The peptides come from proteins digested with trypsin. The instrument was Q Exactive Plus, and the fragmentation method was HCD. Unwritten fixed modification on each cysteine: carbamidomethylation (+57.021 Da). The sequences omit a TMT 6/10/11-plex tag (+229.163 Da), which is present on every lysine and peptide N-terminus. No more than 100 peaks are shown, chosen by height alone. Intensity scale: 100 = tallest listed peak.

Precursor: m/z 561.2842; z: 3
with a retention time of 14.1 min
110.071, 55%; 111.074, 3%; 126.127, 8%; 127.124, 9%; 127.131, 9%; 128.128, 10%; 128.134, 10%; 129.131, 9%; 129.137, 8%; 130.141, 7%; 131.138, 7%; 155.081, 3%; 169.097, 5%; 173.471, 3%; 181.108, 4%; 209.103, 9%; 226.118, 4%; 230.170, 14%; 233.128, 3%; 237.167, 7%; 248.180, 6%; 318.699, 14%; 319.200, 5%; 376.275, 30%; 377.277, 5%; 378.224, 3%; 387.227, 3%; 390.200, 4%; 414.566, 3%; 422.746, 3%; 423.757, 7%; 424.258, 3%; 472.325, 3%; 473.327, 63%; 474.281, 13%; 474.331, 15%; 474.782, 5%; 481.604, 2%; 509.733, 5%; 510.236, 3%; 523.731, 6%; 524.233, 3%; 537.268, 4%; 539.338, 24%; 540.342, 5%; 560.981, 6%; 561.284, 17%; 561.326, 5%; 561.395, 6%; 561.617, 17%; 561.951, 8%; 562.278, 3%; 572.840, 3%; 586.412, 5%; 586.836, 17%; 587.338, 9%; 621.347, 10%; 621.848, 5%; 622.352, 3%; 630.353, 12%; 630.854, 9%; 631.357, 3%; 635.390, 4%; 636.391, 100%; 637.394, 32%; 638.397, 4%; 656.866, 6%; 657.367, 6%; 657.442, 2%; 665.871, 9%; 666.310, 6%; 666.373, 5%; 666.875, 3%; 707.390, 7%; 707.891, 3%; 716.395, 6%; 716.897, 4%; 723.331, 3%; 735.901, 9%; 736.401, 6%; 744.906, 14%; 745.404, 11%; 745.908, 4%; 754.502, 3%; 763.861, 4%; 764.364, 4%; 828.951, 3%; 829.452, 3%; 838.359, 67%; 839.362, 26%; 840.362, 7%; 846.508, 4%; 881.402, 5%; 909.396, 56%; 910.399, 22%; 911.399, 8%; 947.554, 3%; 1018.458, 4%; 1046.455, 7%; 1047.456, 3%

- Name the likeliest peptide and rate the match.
  CFEGDAHPYK
Reliability: secure, 99%

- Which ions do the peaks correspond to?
  110.071 (immonium H); 111.074 (immonium H+i); 126.127 (reporter); 127.124 (reporter); 127.131 (reporter); 128.128 (reporter); 128.134 (reporter); 129.131 (reporter); 129.137 (reporter); 130.141 (reporter); 131.138 (reporter); 181.108 (AH-CO internal); 209.103 (AH internal); 230.170 (cleaved tag); 318.699 (y3²⁺); 319.200 (y3²⁺+i); 376.275 (y1); 377.277 (y1+i); 387.227 (y4²⁺); 390.200 (b1); 422.746 (y5²⁺); 523.731 (b7²⁺); 524.233 (b7²⁺+i); 537.268 (b2); 539.338 (y2); 540.342 (y2+i); 561.284 (precursor³⁺); 561.617 (precursor³⁺+i); 561.951 (precursor³⁺+2i); 636.391 (y3); 637.394 (y3+i); 638.397 (y3+2i); 666.310 (b3); 723.331 (b4); 838.359 (b5); 839.362 (b5+i); 840.362 (b5+2i); 881.402 (a6); 909.396 (b6); 910.399 (b6+i); 911.399 (b6+2i); 1018.458 (a7); 1046.455 (b7); 1047.456 (b7+i)

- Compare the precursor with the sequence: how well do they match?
  Expected m/z 561.2851; deviation -1.7 ppm.

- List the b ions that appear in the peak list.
  b1, b2, b3, b4, b5, b6 and b7.

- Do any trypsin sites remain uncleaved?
  There are none.

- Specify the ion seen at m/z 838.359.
  The annotation at m/z 838.359 is b5, which stands for the first 5 residues (CFEGD), charge 1+.